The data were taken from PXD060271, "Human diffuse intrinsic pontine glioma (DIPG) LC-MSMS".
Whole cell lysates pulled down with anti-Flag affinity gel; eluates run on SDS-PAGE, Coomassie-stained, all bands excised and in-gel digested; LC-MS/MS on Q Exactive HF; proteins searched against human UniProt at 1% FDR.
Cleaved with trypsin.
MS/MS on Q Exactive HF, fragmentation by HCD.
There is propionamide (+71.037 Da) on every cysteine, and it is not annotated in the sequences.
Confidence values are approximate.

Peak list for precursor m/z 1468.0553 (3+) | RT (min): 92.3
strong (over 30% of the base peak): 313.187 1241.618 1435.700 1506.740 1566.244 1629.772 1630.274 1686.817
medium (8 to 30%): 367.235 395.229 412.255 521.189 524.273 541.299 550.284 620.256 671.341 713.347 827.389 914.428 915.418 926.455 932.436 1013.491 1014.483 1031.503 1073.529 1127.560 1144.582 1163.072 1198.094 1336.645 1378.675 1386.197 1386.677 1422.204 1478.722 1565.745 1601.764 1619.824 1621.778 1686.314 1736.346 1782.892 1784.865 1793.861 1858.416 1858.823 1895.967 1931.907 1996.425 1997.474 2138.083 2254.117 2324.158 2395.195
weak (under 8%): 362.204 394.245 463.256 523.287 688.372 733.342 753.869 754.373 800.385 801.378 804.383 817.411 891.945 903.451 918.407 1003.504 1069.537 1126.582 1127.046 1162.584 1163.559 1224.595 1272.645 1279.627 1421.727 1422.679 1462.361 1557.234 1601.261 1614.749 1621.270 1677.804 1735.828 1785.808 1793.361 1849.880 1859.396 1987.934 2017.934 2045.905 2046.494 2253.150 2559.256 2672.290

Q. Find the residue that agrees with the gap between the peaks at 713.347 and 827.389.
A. Gap of 114.042 observed, consistent with residue mass 114.043 for asparagine (N).

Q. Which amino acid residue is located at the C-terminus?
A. Lysine, K.

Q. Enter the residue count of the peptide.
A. 40 residues in total.

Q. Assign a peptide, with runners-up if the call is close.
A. QALVEFEDVLGACNAVNYAADNQIYIAGHPAFVNYSTSQK (probable)

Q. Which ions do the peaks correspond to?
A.
313.187 b3
362.204 y3
394.245 b4-H2O
395.229 b4-NH3
412.255 b4
463.256 y4
521.189 EFED internal
523.287 b5-H2O
524.273 b5-NH3
541.299 b5
550.284 y5
671.341 b6-NH3
688.372 b6
713.347 y6
753.869 y14²⁺
754.373 y14²⁺+i
800.385 b7-NH3
817.411 b7
827.389 y7
891.945 y16²⁺
914.428 b8-H2O
915.418 b8-NH3
926.455 y8
932.436 b8
1003.504 y18-H2O²⁺
1013.491 b9-H2O
1014.483 b9-NH3
1031.503 b9
1069.537 y19²⁺
1073.529 y9
1126.582 b10-H2O
1127.046 y20²⁺
1127.560 b10-NH3
1144.582 b10
1162.584 y21²⁺
1198.094 y22²⁺
1224.595 y11-NH3
1241.618 y11
1272.645 b12
1279.627 y23²⁺
1336.645 y24²⁺
1378.675 y12
1386.197 y25²⁺
1435.700 y13
1462.361 precursor-NH3³⁺
1478.722 y27²⁺
1506.740 y14
1557.234 y28-NH3²⁺
1565.745 y28²⁺
1566.244 y28²⁺+i
1601.261 y29²⁺
1601.764 y29²⁺+i
1614.749 b15-NH3
1619.824 y15
1621.270 b30-NH3²⁺
1621.778 b30-NH3²⁺+i
1629.772 b30²⁺
1630.274 b30²⁺+i
1677.804 y31-NH3²⁺
1686.314 y31²⁺
1686.817 y31²⁺+i
1735.828 y32²⁺
1782.892 y16
1784.865 y33-NH3²⁺
1793.361 y33²⁺
1793.861 y33²⁺+i
1895.967 y17
2138.083 y19
2324.158 y21
2395.195 y22
2672.290 y24

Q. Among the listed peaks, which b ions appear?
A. b3, b4, b5, b6, b7, b8, b9, b10, b12 and b30.